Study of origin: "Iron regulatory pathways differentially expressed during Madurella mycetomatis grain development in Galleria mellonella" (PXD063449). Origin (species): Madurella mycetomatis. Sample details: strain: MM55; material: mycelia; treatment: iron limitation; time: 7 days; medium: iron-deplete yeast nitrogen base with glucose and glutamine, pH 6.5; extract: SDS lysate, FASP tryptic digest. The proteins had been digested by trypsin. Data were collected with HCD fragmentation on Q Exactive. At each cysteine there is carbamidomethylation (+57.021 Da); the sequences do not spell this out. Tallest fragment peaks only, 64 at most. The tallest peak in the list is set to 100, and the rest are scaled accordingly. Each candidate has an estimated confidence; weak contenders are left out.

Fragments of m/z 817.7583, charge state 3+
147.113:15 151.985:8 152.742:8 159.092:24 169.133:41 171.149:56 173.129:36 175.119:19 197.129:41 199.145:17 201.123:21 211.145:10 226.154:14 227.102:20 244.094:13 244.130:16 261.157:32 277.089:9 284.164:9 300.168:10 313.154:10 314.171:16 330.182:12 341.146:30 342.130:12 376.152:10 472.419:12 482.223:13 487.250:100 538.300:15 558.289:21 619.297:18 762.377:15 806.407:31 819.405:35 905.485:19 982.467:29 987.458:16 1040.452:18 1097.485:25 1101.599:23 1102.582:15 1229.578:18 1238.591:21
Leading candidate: VVDEWKVHEDIPVVTFAPENK - 0.99
Mods: none; Mass error: +2.0 ppm; Matched intensity: 63%; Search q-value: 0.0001; Organism: Madurella mycetomatis; Measured neutral mass: 2450.253 Da; Order not fixed by the main ion series: E4-D10, P12-V13, T15-F16, P18-E19
Peak labels: 147.113 y1 | 159.092 Imm-W | 169.133 internal PV-CO | 171.149 a2 | 173.129 internal VT-CO | 197.129 internal PV | 199.145 b2 | 201.123 internal VT | 211.145 internal IP | 227.102 internal PE | 244.094 internal EN | 244.130 y4^2 | 261.157 y2 | 314.171 b3 | 341.146 internal PEN | 487.250 y4 | 558.289 y5 | 619.297 b10^2 | 806.407 y7 | 905.485 y8 | 1101.599 y10